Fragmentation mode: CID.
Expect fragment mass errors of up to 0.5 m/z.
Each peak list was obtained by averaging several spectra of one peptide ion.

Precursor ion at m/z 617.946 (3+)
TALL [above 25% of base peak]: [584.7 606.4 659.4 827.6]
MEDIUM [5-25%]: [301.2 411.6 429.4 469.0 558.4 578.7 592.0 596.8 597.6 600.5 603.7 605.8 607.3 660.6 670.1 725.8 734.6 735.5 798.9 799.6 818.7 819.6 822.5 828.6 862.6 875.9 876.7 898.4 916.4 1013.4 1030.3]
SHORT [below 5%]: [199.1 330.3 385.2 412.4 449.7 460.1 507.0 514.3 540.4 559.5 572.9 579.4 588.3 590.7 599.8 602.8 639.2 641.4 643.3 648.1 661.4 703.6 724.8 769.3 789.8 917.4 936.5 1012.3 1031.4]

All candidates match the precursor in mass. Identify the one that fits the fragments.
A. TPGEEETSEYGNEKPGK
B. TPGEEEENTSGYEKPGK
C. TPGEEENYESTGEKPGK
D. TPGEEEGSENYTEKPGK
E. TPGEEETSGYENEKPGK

Answer: D
Matching b and y ions: 12 for A, 13 for B, 12 for C, 20 for D and 12 for E.

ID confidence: confident, 99%
What each peak is:
| m/z | ion |
|---|---|
| 199.1 | b2 |
| 301.2 | y3 |
| 429.4 | y4 |
| 469.0 | y8^2 |
| 514.3 | b5 |
| 540.4 | y5-H2O |
| 558.4 | y5 |
| 559.5 | y5 M+1 |
| 584.7 | y16^3 |
| 597.6 | b11^2 |
| 641.4 | y6-H2O |
| 643.3 | b6 |
| 659.4 | y6 |
| 660.6 | y6 M+1 |
| 670.1 | y12^2 |
| 734.6 | y13^2 |
| 769.3 | b8-H2O |
| 798.9 | y14^2 |
| 822.5 | y7 |
| 827.6 | y15^2 |
| 875.9 | y16^2 |
| 898.4 | b9-H2O |
| 916.4 | b9 |
| 917.4 | b9 M+1 |
| 936.5 | y8 |
| 1013.4 | b10-NH3 |
| 1030.3 | b10 |
| 1031.4 | b10 M+1 |